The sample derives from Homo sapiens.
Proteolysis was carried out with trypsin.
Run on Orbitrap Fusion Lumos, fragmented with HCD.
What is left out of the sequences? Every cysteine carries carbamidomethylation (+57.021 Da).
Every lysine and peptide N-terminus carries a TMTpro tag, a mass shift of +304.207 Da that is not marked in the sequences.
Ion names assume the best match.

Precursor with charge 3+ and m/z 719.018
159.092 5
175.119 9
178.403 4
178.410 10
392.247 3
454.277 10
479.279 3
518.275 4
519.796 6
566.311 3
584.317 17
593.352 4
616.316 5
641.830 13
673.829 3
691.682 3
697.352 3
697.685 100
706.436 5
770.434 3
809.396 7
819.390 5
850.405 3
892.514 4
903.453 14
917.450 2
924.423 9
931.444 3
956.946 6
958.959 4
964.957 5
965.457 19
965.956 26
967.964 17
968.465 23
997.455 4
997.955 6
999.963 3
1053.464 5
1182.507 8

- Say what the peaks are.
  - 175.119: y1 +R
- 518.275: y4 +PVM(+15.99)
- 616.316: y9(2+)
- 673.829: y10(2+) +D
- 392.247: b1 +S
- 479.279: b2 +S
- 566.311: b3 +S
- 809.396: b5 +QD
- 924.423: b6 +D
- 1053.464: b7 +E
- 1182.507: b8 +E
- 819.390: b11(2+) +WLR
- 917.450: b13(2+) +PV
- 454.277: y4-CH4SO
- 770.434: y6-NH3
- 584.317: y9-CH4SO(2+)
- 641.830: y10-CH4SO(2+)
- 697.685: parent-CH4SO(3+)
- 159.092: immonium W

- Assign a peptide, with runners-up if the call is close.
  1) SSSQDDEEWLRPVM(+15.99)R [near certain]